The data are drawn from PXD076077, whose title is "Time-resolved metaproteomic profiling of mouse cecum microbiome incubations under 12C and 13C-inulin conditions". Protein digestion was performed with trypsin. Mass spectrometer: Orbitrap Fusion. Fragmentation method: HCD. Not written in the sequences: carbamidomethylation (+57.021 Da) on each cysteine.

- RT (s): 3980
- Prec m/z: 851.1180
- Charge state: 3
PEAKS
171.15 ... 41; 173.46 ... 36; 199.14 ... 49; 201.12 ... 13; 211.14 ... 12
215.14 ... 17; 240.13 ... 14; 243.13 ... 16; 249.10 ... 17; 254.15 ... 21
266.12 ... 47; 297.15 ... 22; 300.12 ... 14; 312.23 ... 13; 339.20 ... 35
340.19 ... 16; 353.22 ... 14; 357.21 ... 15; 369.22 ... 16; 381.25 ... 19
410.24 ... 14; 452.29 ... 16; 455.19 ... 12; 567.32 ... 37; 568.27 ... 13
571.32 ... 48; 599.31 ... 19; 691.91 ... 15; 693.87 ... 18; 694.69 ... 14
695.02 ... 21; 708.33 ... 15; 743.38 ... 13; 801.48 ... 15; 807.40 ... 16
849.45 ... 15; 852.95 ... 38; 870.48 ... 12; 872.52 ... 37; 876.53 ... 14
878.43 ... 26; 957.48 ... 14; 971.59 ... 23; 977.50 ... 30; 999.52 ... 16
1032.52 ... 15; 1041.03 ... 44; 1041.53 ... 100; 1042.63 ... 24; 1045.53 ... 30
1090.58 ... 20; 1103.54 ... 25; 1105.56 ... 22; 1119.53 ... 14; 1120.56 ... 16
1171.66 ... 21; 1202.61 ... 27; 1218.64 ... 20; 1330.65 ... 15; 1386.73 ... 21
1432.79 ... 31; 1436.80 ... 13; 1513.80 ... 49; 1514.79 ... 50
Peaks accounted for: y9 = 1103.54 | y10 = 1202.61 | y13 = 1513.80 | y17^2 = 957.48 | y19^2 = 1041.53 | y21^2 = 1120.56 | b2 = 199.14 | b3 = 312.23 | y19-H2O^2 = 1032.52 | b4-H2O = 381.25 | b5-H2O = 452.29 | b13-H2O = 1218.64 | a2 = 171.15 | internal APA = 240.13 | internal APAG = 297.15 | y13 M+1 = 1514.79
Peptide call: VVISAPAGN(deam)DLPTIVFNTNHETLK (prob. 85%)
PTMs: deamidation on N9
Monoisotopic mass: 2550.3330 Da
Mass error: -0.3 ppm
Matched intensity: 32%
Cleavages seen: 7 of 23
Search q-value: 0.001
Observed mass: 2550.332 Da